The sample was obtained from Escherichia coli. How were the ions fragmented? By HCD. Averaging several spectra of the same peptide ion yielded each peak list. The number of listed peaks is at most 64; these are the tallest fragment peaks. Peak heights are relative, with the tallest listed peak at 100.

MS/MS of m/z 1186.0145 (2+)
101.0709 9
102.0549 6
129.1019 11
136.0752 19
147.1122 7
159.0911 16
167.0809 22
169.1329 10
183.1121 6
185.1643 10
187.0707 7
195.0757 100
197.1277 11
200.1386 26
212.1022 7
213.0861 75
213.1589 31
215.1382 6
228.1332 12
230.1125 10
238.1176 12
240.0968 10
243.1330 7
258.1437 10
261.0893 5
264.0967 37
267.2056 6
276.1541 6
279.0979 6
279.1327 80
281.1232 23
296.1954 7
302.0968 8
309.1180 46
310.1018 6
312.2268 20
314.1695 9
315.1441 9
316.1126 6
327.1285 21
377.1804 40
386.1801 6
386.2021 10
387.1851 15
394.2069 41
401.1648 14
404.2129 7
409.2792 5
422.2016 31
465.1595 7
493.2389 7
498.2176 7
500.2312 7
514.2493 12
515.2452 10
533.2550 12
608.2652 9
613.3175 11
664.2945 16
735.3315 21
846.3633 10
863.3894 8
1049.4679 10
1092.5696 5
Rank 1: [+57.0215]-EMNIADYDAELWQAMEQEK
Estimated confidence: outside chance
Close rivals: EMNIADYDAE[+57.0215]LWQAMEQEK - outside chance; EMNIADYD[+57.0215]AELWQAMEQEK - outside chance; EMNIAD[+57.0215]YDAELWQAMEQEK - outside chance
Positional isomers that this scan does not fully resolve.
Organism: Escherichia coli
Marked peaks, taking the likeliest candidate:
101.0709 9 Imm-Q
102.0549 6 Imm-E
129.1019 11 y1-H2O
136.0752 19 Imm-Y
147.1122 7 y1
159.0911 16 Imm-W
167.0809 22 unknown
169.1329 10 unknown
183.1121 6 unknown
185.1643 10 unknown
187.0707 7 b1
195.0757 100 unknown
197.1277 11 unknown
200.1386 26 unknown
212.1022 7 unknown
213.0861 75 unknown
213.1589 31 unknown
215.1382 6 unknown
228.1332 12 unknown
230.1125 10 unknown
238.1176 12 unknown
240.0968 10 unknown
243.1330 7 unknown
258.1437 10 y2-H2O
261.0893 5 unknown
264.0967 37 unknown
267.2056 6 unknown
276.1541 6 y2
279.0979 6 unknown
279.1327 80 unknown
281.1232 23 unknown
296.1954 7 unknown
302.0968 8 unknown
309.1180 46 unknown
310.1018 6 unknown
312.2268 20 unknown
314.1695 9 unknown
315.1441 9 unknown
316.1126 6 unknown
327.1285 21 unknown
377.1804 40 unknown
386.1801 6 unknown
386.2021 10 y3-H2O
387.1851 15 y3-NH3
394.2069 41 unknown
401.1648 14 unknown
404.2129 7 y3
409.2792 5 unknown
422.2016 31 unknown
465.1595 7 unknown
493.2389 7 unknown
498.2176 7 unknown
500.2312 7 unknown
514.2493 12 unknown
515.2452 10 y4-H2O
533.2550 12 y4
608.2652 9 unknown
613.3175 11 unknown
664.2945 16 y5
735.3315 21 y6
846.3633 10 y7-NH3
863.3894 8 y7
1049.4679 10 y8
1092.5696 5 unknown